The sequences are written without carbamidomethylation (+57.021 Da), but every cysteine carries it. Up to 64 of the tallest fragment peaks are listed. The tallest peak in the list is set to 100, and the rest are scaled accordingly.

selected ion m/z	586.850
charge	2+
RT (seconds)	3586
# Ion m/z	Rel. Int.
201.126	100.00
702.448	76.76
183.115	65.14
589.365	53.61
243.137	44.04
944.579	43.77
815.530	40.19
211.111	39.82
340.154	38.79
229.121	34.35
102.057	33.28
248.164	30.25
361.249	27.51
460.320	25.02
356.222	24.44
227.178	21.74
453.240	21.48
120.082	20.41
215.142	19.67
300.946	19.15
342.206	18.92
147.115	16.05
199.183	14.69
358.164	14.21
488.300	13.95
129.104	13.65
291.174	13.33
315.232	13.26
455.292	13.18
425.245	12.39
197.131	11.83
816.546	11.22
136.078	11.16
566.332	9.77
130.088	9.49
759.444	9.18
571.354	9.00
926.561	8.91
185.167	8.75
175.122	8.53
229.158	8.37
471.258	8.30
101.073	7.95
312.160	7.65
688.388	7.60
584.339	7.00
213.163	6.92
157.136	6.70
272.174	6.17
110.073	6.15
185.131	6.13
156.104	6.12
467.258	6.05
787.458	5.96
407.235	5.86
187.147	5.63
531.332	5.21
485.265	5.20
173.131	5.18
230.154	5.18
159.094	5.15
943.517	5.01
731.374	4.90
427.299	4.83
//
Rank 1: EVELLEVLTK
Assignment confidence: firm
Modifications: none
Formula: C53H93N11O18
Explained intensity: 72%
Backbone bonds with an ion: 8 of 9
Protein match: Cobalamin adenosyltransferase (RAK27_04085, A0AAW9JVZ9)
Position in protein: 215-224
Neutral mass: 1171.685 Da
Assignments: 102.057 [a1]; 129.104 [y1-H2O]; 130.088 [y1-NH3]; 147.115 [y1]; 185.167 [int(VL-CO)]; 187.147 [int(LT-CO)]; 197.131 [int(LT-H2O)]; 199.183 [int(LL-CO)]; 201.126 [a2]; 211.111 [b2-H2O]; 213.163 [int(VL)]; 215.142 [int(LT)]; 227.178 [int(LL)]; 229.121 [b2]; 230.154 [y2-H2O]; 243.137 [int(EL)]; 248.164 [y2]; 340.154 [b3-H2O]; 342.206 [int(VEL)]; 356.222 [int(ELL)]; 358.164 [b3]; 361.249 [y3]; 453.240 [b4-H2O]; 455.292 [int(VELL)]; 460.320 [y4]; 485.265 [int(ELLE)]; 571.354 [y5-H2O]; 584.339 [b5]; 589.365 [y5]; 702.448 [y6]; 815.530 [y7]; 926.561 [y8-H2O]; 944.579 [y8]

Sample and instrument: Cells lysed in 8 M urea by bead beating, reduced (DTT), alkylated (chloroacetamide), trypsin digested, desalted; nanoLC C18 50 min gradient on Q Exactive HF-X, DDA, HCD, positive mode, label-free quantification. Conditions of this sample: material: bacterial cells; medium: meat simulation medium; time: exponential growth phase. Protease used: trypsin. Fragmentation by HCD; spectra measured on Q Exactive HF-X.